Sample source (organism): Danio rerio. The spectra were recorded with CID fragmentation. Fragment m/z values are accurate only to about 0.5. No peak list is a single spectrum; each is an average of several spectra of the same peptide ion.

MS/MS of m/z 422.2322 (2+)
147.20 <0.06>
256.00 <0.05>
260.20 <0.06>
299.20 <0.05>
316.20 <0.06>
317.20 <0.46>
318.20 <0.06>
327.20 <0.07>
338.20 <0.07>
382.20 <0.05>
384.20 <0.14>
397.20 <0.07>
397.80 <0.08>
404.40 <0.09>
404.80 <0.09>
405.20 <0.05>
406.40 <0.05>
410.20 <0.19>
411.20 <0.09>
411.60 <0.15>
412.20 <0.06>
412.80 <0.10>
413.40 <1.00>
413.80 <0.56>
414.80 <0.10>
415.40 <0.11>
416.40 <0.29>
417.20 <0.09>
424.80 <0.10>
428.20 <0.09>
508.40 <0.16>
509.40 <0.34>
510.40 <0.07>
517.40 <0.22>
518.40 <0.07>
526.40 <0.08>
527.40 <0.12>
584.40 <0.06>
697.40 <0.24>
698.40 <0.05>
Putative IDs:
- Q[Gln->pyro-Glu]GSATVGLK (99%)
Mods: cyclisation to pyroglutamate on Q1
Assignments: {"147.20": "y1", "260.20": "y2", "317.20": "y3", "327.20": "b4", "338.20": "y7++", "410.20": "b5-H2O", "413.40": "precursor-H2O++", "416.40": "y4", "417.20": "y4 isotope", "428.20": "b5", "517.40": "y5", "518.40": "y5 isotope", "527.40": "b6", "584.40": "b7", "697.40": "b8", "698.40": "b8 isotope"}